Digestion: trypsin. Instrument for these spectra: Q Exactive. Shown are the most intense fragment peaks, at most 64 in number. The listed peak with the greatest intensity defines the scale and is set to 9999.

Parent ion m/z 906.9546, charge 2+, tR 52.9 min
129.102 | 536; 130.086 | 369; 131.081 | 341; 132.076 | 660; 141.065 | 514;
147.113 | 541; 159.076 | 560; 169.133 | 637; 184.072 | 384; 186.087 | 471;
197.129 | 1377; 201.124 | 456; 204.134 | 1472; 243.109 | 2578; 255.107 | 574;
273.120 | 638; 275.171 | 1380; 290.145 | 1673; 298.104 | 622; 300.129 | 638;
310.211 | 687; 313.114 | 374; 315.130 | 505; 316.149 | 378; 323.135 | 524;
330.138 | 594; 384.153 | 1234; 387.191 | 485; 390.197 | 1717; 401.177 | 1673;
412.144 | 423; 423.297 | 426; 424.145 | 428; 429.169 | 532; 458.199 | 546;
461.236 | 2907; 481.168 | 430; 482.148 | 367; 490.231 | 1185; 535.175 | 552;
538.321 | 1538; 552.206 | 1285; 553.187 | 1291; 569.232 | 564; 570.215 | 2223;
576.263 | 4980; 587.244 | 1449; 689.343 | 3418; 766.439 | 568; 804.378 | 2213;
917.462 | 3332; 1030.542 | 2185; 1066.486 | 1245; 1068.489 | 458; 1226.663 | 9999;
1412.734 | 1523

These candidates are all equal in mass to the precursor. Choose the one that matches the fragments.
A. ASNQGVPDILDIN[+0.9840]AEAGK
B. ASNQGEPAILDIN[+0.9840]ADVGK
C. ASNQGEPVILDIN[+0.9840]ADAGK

C, sequence ASNQGEPVILDIN[+0.9840]ADAGK. The number of matched b and y ions is 8 for A, 9 for B and 17 for C.

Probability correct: 99%
Identified fragments:
mz,ion
1226.66,y12
576.26,y6
689.34,y7
917.46,y9
461.24,y5
243.11,NQ internal
570.22,b6-NH3
804.38,y8
1030.54,y10
390.20,y4
401.18,b4
538.32,PVILD internal
1412.73,y14
204.13,y2
587.24,b6
275.17,y3
197.13,PV internal
384.15,b4-NH3
310.21,PVI internal
273.12,b3
300.13,NQG internal
169.13,PV-CO internal
255.11,b3-H2O
569.23,b6-H2O
159.08,b2
458.20,b5
147.11,y1
129.10,y1-H2O
141.07,b2-H2O
315.13,QGE internal
186.09,QG internal
423.30,PVIL internal
130.09,y1-NH3
131.08,a2